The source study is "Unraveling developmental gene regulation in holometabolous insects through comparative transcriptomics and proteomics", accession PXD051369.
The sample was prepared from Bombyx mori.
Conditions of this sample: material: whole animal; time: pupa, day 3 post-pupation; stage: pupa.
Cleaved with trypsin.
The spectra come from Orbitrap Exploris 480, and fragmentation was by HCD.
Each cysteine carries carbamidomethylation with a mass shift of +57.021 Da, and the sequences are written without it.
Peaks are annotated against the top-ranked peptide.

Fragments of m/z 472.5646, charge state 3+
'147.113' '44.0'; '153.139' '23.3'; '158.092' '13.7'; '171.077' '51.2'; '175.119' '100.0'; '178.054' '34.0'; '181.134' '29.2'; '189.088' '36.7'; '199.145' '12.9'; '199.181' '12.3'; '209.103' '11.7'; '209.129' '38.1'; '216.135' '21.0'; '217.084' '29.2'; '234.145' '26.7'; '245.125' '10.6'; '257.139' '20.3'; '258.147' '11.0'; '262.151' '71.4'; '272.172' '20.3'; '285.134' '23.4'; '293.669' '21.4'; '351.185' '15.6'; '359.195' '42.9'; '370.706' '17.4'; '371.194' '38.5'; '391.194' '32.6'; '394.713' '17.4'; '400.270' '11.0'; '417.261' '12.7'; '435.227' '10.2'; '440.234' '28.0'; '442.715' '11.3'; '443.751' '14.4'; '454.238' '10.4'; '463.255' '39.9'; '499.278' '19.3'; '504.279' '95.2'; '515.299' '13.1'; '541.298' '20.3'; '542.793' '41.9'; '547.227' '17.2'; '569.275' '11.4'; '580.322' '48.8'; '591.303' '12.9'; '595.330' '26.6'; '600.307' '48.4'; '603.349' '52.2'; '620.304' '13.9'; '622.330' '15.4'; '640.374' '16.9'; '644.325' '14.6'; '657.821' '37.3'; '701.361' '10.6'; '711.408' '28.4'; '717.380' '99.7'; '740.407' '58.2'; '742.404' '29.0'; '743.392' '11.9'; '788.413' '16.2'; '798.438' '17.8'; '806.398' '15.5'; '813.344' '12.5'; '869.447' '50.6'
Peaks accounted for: 175.119 y1 | 504.279 y4 | 262.151 y2 | 740.407 y6 | 603.349 y5 | 869.447 y7 | 600.307 y10²⁺ | 542.793 y9²⁺ | 657.821 y11²⁺ | 189.088 a2 | 391.194 y3 | 217.084 b2 | 293.669 y5-NH3²⁺ | 216.135 internal SK | 499.278 y8²⁺ | 370.706 y6²⁺ | 158.092 y1-NH3 | 591.303 y10-H2O²⁺ | 813.344 b7 | 258.147 internal KE | 245.125 y2-NH3 | 435.227 y7²⁺
Candidates:
  TDDSKEHVIESR (prob. 99%)
Modifications: none | Formula: C57H94N18O24 | Mass error: +2.2 ppm | Share of listed intensity explained: 44% | Bond coverage: 11 of 11 | Neutral mass: 1414.672 Da | Order taken from the database: none